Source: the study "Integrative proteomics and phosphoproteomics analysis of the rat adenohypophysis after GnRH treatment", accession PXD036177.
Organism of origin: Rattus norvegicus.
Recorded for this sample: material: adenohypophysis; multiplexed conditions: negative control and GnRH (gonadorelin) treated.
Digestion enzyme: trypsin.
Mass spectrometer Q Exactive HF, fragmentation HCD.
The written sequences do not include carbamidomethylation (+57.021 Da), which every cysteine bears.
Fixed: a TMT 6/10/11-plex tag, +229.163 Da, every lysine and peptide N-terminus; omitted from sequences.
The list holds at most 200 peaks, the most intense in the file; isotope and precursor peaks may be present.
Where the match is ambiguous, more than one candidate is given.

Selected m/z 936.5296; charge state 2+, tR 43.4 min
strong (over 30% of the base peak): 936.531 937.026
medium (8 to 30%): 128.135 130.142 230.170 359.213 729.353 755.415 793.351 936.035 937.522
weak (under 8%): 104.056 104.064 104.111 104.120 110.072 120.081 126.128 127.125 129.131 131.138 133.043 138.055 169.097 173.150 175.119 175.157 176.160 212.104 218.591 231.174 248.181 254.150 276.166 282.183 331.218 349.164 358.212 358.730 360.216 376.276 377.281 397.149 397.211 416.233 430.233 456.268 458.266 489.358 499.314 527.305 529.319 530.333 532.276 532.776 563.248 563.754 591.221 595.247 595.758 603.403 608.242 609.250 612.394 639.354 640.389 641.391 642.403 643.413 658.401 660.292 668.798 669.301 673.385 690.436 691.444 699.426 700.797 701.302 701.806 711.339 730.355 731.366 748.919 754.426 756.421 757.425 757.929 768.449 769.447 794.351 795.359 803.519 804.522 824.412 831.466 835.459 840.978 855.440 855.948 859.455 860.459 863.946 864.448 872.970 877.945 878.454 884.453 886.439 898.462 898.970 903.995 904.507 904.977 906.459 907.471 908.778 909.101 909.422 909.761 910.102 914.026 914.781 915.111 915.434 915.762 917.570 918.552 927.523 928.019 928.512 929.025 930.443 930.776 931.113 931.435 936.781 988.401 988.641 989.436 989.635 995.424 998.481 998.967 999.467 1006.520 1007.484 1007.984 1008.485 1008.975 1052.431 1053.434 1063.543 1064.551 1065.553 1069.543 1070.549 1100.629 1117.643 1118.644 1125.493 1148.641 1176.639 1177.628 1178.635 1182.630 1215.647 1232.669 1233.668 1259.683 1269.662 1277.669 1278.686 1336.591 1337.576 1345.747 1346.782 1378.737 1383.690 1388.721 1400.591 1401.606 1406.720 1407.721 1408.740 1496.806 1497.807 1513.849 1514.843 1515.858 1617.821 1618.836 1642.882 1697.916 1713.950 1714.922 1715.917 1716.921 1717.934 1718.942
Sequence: EPALN[Deamidated]EANLSNLK, probability 99%
Modified residues: deamidation on N5 | Precursor mass error: +2.2 ppm | Share of listed intensity explained: 61% | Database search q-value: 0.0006 | Protein's organism: Rattus norvegicus | Observed mass: 1871.045 Da | Order taken from the database: none
Peak identities: 126.13 reporter, 127.13 reporter, 128.14 reporter, 129.13 reporter, 130.14 reporter, 131.14 reporter, 230.17 tag ion, 231.17 tag ion iso1, 282.18 internal-PAL, 331.22 a1, 359.21 b1, 360.22 b1 iso1, 376.28 y1, 377.28 y1 iso1, 397.21 internal-PALN[Deamidated], 456.27 b2, 489.36 y2, 499.31 a3, 527.31 b3, 603.40 y3, 612.39 a4, 640.39 b4, 641.39 b4 iso1, 673.39 y10²⁺, 690.44 y4, 691.44 y4 iso1, 748.92 y12-NH3²⁺, 755.42 b5, 756.42 b5 iso1, 757.43 y12²⁺, 757.93 y12²⁺ iso1, 803.52 y5, 804.52 y5 iso1, 884.45 b6, 917.57 y6, 927.52 p-H2O²⁺, 928.02 p-NH3²⁺, 936.53 p²⁺, 937.03 p²⁺ iso1, 937.52 p²⁺ iso2, 1069.54 b8, 1070.55 b8 iso1, 1100.63 y8-NH3, 1117.64 y8, 1118.64 y8 iso1, 1182.63 b9, 1215.65 y9-NH3, 1232.67 y9, 1233.67 y9 iso1, 1269.66 b10, 1345.75 y10, 1383.69 b11, 1496.81 b12, 1497.81 b12 iso1, 1513.85 y12, 1514.84 y12 iso1, 1515.86 y12 iso2